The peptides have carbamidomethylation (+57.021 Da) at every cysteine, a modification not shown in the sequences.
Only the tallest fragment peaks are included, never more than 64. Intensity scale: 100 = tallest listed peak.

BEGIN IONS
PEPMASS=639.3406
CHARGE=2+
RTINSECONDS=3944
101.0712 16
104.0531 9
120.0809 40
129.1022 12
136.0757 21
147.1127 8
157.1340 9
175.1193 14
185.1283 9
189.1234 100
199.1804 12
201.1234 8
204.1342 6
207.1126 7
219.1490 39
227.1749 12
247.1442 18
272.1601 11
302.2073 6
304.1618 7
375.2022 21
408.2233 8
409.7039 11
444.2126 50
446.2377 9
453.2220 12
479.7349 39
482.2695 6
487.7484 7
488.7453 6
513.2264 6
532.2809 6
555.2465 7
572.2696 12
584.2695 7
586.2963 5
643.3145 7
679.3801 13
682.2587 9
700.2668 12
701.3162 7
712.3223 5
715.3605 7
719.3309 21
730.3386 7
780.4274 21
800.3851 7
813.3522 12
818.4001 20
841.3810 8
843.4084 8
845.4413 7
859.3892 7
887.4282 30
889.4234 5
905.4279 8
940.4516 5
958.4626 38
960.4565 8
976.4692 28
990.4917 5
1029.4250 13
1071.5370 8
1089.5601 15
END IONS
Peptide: FVQAGSEVSALLG
Chance of being right: 99%
Precursor mass error: +0.3 ppm
Explained intensity: 53%
Cleavages seen: 8 of 12
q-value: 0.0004
Protein match: ATP synthase subunit beta (atpD, P26527)
Protein's organism: Synechocystis sp.
Measured neutral mass: 1276.667 Da
Specificity: one end was not made by the enzyme
Stretches of unproven order: F1-V2, G5-E7, L12-G13
Explained peaks:
| m/z | ion |
|---|---|
| 189.1234 | y2 |
| 302.2073 | y3 |
| 247.1442 | b2 |
| 375.2022 | b3 |
| 446.2377 | b4 |
| 719.3309 | b7 |
| 818.4001 | b8 |
| 905.4279 | b9 |
| 976.4692 | b10 |
| 1089.5601 | b11 |
| 701.3162 | b7-H2O |
| 800.3851 | b8-H2O |
| 887.4282 | b9-H2O |
| 958.4626 | b10-H2O |
| 1071.5370 | b11-H2O |
| 219.1490 | a2 |
| 157.1340 | int. AL-CO |
| 185.1283 | int. AL |
| 199.1804 | int. LL-CO |
| 227.1749 | int. LL |
| 272.1601 | int. SAL |
| 101.0712 | imm(Q) |
| 120.0809 | imm(F) |

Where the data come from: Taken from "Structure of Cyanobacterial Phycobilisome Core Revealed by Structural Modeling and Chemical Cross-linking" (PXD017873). The sample material stems from Synechocystis sp. PCC 6803 substr. GT-S. The sample: treatment: BS3 chemical cross-linking. enzyme=trypsin. What were the spectra measured on? Q Exactive HF.